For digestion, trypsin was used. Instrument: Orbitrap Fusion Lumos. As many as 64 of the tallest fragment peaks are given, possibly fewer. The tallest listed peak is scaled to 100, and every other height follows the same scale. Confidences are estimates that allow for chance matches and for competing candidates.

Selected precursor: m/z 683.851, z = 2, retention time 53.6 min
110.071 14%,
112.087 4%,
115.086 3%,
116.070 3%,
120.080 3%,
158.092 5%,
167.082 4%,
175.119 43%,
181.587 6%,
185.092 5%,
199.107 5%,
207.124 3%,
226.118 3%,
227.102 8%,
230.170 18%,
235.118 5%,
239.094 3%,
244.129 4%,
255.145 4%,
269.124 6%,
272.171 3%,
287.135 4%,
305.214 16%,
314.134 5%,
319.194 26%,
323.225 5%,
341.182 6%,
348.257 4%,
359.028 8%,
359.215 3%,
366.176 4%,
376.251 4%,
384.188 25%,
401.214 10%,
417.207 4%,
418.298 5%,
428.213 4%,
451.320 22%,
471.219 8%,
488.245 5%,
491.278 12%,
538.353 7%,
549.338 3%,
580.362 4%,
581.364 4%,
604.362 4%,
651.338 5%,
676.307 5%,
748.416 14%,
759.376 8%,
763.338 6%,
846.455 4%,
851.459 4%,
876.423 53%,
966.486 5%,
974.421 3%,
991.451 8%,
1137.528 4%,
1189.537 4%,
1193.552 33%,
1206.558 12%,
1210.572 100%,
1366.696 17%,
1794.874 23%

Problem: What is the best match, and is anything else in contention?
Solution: (tmtpro)-ADLSGMSPER (confident, 99%)

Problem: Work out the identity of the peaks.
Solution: [(175.119, "y1"), (401.214, "y3"), (488.245, "y4"), (676.307, "y6"), (763.338, "y7"), (876.423, "y8"), (991.451, "y9"), (376.251, "b1"), (491.278, "b2"), (604.362, "b3"), (748.416, "b5"), (966.486, "b7"), (158.092, "y1-NH3"), (287.135, "y2-NH3"), (384.188, "y3-NH3"), (471.219, "y4-NH3"), (974.421, "y9-NH3"), (348.257, "a1"), (1366.696, "precursor"), (314.134, "internal SPE"), (112.087, "Imm-R-NH3"), (305.214, "cleaved tag")]

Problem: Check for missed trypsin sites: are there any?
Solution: There are none.